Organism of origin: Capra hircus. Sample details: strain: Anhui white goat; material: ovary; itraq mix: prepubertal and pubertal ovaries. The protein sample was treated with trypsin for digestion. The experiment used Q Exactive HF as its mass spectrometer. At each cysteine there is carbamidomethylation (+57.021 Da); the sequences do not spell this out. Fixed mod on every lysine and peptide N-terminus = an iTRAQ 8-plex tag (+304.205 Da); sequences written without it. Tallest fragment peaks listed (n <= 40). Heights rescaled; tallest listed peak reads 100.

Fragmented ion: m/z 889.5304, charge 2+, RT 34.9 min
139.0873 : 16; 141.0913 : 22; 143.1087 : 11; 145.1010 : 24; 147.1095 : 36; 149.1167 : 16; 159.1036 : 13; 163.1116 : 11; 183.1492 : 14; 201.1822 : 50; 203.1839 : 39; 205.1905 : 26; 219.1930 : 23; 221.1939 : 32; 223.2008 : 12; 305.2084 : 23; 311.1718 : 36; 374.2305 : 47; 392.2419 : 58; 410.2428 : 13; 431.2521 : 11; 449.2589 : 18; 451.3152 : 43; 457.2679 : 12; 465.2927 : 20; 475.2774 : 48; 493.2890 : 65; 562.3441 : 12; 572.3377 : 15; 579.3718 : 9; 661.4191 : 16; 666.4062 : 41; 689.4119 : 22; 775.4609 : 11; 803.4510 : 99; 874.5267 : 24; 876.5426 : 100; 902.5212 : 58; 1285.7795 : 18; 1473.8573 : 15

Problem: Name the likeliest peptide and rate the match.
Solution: STPVNVPISQK - very strong, 99%

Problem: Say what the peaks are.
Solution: 305.2084: whole tag, 311.1718: internal PVN, 392.2419: b1, 451.3152: y1, 465.2927: a2, 475.2774: b2-H2O, 493.2890: b2, 562.3441: a3, 572.3377: b3-H2O, 579.3718: y2, 661.4191: a4, 666.4062: y3, 689.4119: b4, 775.4609: a5, 803.4510: b5, 874.5267: a6, 876.5426: y5, 902.5212: b6, 1285.7795: y9

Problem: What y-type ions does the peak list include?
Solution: y1, y2, y3, y5 and y9.

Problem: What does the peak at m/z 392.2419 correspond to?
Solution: The ion observed at m/z 392.2419 is b1. It represents the first residue (S), charge 1+.

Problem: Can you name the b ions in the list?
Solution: b1, b2, b4, b5 and b6.

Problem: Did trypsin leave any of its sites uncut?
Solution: None present.